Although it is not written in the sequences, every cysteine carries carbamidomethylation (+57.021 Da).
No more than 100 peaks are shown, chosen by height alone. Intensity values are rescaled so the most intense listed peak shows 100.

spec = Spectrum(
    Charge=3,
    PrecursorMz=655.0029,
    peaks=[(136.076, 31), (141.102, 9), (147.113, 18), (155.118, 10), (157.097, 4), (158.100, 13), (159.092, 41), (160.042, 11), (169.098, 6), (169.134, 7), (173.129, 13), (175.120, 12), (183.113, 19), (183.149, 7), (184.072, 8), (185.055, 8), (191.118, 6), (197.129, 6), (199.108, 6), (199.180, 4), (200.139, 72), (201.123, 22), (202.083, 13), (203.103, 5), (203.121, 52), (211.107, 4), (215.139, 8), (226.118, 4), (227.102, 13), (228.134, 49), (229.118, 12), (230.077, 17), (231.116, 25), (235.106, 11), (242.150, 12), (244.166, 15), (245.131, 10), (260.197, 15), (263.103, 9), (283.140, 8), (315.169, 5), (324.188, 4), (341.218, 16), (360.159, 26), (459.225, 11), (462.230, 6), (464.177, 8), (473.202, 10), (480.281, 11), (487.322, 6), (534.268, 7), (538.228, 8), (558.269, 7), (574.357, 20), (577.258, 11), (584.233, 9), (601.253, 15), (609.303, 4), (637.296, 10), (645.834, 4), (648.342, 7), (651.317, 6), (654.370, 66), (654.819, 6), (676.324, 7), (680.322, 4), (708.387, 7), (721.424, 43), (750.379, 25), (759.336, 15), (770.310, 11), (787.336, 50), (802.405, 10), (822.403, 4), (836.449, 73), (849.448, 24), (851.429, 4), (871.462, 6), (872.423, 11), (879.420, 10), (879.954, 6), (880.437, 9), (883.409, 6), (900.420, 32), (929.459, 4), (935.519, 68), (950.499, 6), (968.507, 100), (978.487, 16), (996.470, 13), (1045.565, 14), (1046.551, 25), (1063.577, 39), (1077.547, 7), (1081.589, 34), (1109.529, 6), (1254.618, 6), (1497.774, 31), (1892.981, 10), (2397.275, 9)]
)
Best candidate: NDDKQWLQVDFSNIIK [secure, 99%]
Formula: C88H135N23O28 | Monoisotopic mass: 1961.9847 Da | Precursor mass error: +1.1 ppm | Backbone bonds with an ion: 12 of 15 | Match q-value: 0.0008 | Protein match: Uncharacterized protein (NEMVEDRAFT_v1g247592, A7SV43) | Measured neutral mass: 1961.987 Da | Residues whose order the peaks leave open: N1-D2, D3-K4, N13-I14
Assigned peaks:
ion	m/z
y1	147.113
imm W	159.092
a2	202.083
b2	230.077
y4²⁺	244.166
y2	260.197
int LQV	341.218
int DFSN	464.177
b4	473.202
y4	487.322
int DKQW	558.269
y5	574.357
b5-NH3	584.233
b5	601.253
y6	721.424
a6	759.336
b6-NH3	770.310
b6	787.336
y7	836.449
a7	872.423
b7	900.420
y8	935.519
y9-H2O	1045.565
y9-NH3	1046.551
y9	1063.577
b9-H2O	1109.529

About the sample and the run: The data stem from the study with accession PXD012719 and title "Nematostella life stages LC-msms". This one is from Nematostella vectensis. The protein sample was treated with trypsin for digestion. Instrument | Q Exactive. Note that fragments of known charge are reported as if singly charged.